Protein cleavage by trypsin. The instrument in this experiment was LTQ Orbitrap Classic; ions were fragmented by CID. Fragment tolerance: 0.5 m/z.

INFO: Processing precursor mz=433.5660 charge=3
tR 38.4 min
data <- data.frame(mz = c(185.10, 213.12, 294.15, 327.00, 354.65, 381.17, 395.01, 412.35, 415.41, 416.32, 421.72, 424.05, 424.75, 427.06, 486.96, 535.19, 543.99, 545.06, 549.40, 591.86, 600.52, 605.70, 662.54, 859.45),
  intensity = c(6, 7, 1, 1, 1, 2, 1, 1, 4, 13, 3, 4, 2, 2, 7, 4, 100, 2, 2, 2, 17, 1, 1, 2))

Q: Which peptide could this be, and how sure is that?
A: VLNIANENHFK
How sure: very strong

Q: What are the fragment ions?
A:
ion	m/z
y7	859.45
y8^2 +I	486.96
y9^2 +N	543.99
y10^2 +L	600.52
b2 +VL	213.12
a2	185.10

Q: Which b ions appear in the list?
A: b2.

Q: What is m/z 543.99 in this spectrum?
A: Peak m/z 543.99 -> y9^2: the last 9 residues (NIANENHFK), charge 2+.

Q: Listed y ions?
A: y7, y8, y9 and y10.